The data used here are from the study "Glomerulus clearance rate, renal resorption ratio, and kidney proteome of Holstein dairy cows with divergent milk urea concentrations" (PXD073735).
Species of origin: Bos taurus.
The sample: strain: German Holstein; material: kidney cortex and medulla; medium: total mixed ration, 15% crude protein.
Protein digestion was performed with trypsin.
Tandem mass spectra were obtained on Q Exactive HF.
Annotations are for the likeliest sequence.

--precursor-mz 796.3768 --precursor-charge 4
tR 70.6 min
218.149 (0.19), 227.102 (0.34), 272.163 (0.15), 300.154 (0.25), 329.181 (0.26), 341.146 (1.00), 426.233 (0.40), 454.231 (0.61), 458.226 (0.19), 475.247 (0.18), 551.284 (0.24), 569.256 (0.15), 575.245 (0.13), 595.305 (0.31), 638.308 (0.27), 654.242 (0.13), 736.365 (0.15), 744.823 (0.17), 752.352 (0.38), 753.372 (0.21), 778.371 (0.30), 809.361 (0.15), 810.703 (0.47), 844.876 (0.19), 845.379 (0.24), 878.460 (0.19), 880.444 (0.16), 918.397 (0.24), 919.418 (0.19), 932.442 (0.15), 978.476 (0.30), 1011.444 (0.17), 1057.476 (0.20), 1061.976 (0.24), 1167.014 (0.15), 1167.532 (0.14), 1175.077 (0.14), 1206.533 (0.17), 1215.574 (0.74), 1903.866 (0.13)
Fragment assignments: y2 +AK 218.149 | y4 +QE 475.247 | y5 +Y 638.308 | y6 +N 752.352 | y7 +K 880.444 | y12^2 744.823 | y13^2 +E 809.361 | y14^2 +A 844.876 | y15^2 +F 918.397 | y17^2 +AD 1011.444 | y18^2 +T 1061.976 | y20^2 +PL 1167.014 | y20^3 778.371 | y21^2 +P 1215.574 | y21^3 810.703 | b3 +DAI 300.154 | b7 753.372 | y3-18 329.181 | y4-17 458.226 | y21-18^2 1206.533 | b7-17 736.365 | a3 272.163 | internal PE 227.102 | internal PEN 341.146 | internal PPLTAD 595.305 | y14^2 iso1 845.379
Rank 1: DAIPENLPPLTADFAEDKDVC[Trioxidation]KNYQEAK
Match probability: 80%
Alternative assignments: nothing close
Measured neutral mass: 3181.478 Da